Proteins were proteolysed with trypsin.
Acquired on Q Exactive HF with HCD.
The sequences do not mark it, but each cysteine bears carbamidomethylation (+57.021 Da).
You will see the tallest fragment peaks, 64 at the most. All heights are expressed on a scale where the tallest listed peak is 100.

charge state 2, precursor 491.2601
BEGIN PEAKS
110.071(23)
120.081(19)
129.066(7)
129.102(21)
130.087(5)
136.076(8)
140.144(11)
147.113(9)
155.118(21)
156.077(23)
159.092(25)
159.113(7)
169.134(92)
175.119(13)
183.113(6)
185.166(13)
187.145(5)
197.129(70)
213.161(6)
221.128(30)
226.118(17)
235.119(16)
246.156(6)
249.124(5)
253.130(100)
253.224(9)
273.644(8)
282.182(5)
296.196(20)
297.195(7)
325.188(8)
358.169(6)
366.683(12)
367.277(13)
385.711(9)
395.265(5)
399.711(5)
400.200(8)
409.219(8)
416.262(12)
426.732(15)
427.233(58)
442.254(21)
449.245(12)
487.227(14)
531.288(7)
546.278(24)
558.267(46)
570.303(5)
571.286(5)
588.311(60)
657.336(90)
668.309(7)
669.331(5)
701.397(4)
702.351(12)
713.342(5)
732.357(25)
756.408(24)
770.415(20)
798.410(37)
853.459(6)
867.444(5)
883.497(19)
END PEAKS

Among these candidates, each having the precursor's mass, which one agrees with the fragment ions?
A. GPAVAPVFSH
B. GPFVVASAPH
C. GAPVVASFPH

C fits best.

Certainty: confident
Fragment assignments: 156.077: y1+ +H, 253.130: y2+ +P, 400.200: y3+ +F, 487.227: y4+ +S, 558.267: y5+ +A, 657.336: y6+ +V, 756.408: y7+ +V, 853.459: y8+ +P, 427.233: y8++, 129.066: b2+ +GA, 226.118: b3+ +P, 325.188: b4+ +V, 235.119: y2-H2O+, 296.196: PVV internal, 110.071: imm H, 120.081: imm F